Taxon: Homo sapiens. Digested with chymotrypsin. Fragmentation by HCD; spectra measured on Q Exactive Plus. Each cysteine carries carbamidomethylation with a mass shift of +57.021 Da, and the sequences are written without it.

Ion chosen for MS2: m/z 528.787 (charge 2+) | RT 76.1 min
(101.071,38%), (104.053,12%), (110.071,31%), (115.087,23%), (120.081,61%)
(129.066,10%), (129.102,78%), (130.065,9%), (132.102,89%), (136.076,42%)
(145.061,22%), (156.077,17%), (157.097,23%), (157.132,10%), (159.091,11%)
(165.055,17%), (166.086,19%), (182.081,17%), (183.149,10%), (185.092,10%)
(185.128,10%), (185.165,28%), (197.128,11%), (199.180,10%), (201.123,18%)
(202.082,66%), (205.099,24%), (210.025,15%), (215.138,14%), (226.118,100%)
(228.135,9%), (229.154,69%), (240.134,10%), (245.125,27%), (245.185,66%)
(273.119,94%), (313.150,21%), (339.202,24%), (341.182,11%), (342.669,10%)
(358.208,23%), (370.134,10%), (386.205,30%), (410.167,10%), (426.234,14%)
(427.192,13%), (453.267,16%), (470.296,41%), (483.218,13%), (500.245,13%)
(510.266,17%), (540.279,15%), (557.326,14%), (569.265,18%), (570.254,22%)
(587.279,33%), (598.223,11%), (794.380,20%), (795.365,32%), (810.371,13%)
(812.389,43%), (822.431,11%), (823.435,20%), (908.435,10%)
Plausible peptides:
#1 SGGAINSPQLL: 0.99
Modified residues: none
Elemental formula: C45H77N13O16
Explained intensity: 48%
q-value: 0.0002
Protein: Choline dehydrogenase, mitochondrial (CHDH, Q8NE62)
Residues: 295-305
Protein's organism: Homo sapiens
Stretches of unproven order: S1-G2, P8-Q9
Matched peaks:
- 132.102: y1
- 245.185: y2
- 470.296: y4
- 557.326: y5
- 145.061: b2
- 202.082: b3
- 273.119: b4
- 386.205: b5
- 500.245: b6
- 587.279: b7
- 812.389: b9
- 453.267: y4-17
- 483.218: b6-17
- 569.265: b7-18
- 570.254: b7-17
- 794.380: b9-18
- 795.365: b9-17
- 245.125: a4
- 358.208: a5
- 313.150: int SPQ
- 339.202: int PQL
- 426.234: int SPQL
- 427.192: int NSPQ
- 101.071: immonium Q